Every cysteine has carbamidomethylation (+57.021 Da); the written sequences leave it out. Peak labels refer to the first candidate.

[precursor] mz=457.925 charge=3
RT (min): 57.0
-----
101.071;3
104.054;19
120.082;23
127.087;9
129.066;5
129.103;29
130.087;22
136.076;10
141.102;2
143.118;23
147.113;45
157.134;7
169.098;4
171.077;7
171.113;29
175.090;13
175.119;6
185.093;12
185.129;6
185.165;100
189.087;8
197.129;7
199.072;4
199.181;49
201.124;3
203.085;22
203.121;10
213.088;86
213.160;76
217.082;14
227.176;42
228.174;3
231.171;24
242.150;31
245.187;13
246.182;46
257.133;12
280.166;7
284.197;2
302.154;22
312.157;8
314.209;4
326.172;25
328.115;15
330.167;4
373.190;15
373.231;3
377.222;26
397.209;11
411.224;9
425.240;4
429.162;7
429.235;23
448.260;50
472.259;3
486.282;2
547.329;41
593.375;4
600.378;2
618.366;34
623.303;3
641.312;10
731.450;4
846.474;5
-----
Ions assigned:
  104.054 immonium M
  129.103 y1-H2O
  130.087 y1-NH3
  143.118 int AV-CO
  147.113 y1
  157.134 int LA-CO
  171.113 int AV
  175.090 int AM-CO
  185.093 int DP-CO
  185.129 int LA
  185.165 a2
  189.087 int TD-CO
  199.072 int TD-H2O
  203.085 int AM
  213.088 int DP
  213.160 b2
  217.082 int TD
  242.150 int AVA
  246.182 y2
  284.197 int LAV
  302.154 int VAM
  312.157 int LTD-H2O
  314.209 b3
  326.172 int PDL
  328.115 int DPD
  330.167 int LTD
  373.190 int AVAM
  377.222 y3
  397.209 int PDLA
  411.224 b4-H2O
  429.162 int TDPD
  429.235 b4
  448.260 y4
  547.329 y5
  618.366 y6
  623.303 b6-H2O
  641.312 b6
  731.450 y7
  846.474 y8
Top candidate: VLTDPDLAVAMVK (99%)
Formula: C61H106N14O19S
Monoisotopic mass: 1370.7479 Da
Intensity explained: 78%
From protein: Large ribosomal subunit protein bL25 (rplY, A0AA87TEQ7)
Location: 169-181

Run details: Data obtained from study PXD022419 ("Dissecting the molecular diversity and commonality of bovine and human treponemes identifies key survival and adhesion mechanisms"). Conditions of this sample: organism: Treponema sp. T19; material: cell pellet. Proteins were subjected to digestion with trypsin. Spectra were acquired on Q Exactive.